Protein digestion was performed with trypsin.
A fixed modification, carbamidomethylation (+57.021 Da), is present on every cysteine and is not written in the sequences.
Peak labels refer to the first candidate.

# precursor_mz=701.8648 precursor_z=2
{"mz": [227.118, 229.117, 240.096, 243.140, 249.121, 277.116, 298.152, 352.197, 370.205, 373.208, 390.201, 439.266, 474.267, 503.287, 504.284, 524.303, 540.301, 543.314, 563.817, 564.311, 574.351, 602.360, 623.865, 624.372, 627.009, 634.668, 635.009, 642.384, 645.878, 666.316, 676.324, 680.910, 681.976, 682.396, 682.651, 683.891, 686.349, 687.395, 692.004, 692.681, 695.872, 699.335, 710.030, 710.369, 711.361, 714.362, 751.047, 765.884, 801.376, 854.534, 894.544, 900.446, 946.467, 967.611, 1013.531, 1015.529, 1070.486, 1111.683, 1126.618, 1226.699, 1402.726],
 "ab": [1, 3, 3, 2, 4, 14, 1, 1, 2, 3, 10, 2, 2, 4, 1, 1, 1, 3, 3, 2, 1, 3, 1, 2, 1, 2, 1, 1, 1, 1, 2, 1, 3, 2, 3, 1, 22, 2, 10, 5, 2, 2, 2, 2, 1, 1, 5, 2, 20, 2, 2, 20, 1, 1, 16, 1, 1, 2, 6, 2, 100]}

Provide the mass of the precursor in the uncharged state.
1401.715 Da, where the mass equals 2 times (m/z − 1.00728).

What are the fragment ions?
m/z 249.121: a2
m/z 277.116: b2
m/z 390.201: b3
m/z 474.267: y4
m/z 503.287: b4
m/z 563.817: y10(2+)
m/z 602.360: b5
m/z 686.349: y6
m/z 801.376: y7
m/z 900.446: y8
m/z 1013.531: y9
m/z 1126.618: y10
m/z 1402.726: parent

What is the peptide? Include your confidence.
{"FEILVDPDAVER": 0.99}

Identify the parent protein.
SBDS family ribosome maturation protein (CPM_0329, A0A1N5SVG5), residues 19 to 30.

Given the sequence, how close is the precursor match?
The computed m/z is 701.8643; the error is therefore +0.7 ppm.